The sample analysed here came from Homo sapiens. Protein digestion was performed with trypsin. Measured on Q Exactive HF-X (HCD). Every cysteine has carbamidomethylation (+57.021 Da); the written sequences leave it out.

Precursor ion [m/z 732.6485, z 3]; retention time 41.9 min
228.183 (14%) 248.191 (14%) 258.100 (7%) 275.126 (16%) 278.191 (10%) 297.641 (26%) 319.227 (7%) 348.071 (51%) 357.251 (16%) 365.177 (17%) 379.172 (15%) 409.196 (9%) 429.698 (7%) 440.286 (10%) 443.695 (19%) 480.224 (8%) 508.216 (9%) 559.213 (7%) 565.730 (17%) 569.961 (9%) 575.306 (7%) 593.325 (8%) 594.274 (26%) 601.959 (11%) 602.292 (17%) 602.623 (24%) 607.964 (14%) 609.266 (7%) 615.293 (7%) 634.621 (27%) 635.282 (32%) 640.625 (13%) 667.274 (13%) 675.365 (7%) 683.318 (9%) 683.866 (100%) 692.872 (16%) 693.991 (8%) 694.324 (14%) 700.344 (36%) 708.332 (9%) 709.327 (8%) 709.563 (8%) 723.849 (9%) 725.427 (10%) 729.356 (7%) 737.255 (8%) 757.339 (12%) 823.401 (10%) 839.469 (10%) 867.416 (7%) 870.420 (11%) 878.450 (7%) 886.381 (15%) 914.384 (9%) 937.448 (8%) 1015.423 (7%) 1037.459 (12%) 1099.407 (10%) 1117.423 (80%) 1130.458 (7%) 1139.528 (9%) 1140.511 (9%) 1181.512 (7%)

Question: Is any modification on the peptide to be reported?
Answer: Yes, the peptide is modified: phosphorylation on T15.

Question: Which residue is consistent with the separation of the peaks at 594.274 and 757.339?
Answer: The interval measures 163.065 and matches tyrosine (Y), residue mass 163.063.

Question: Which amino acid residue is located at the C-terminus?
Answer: Lysine [K].

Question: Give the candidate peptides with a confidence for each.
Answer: RDHANYEEDENGDIT[Phospho]PIK [99%]

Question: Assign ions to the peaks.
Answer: 297.641: b5++, 357.251: y3+, 379.172: b6++, 409.196: b3+, 440.286: y4-H3PO4+, 443.695: b7++, 508.216: b8++, 565.730: b9++, 594.274: b5+, 725.427: y7-H3PO4+, 757.339: b6+, 823.401: y7+, 839.469: y8-H3PO4+, 886.381: b7+, 937.448: y8+, 1015.423: b8+, 1130.458: b9+, 1181.512: y10+

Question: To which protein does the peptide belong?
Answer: M-phase phosphoprotein 6 (MPHOSPH6, Q99547), residues 133 to 150.

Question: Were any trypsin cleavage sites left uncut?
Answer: 1, after R1.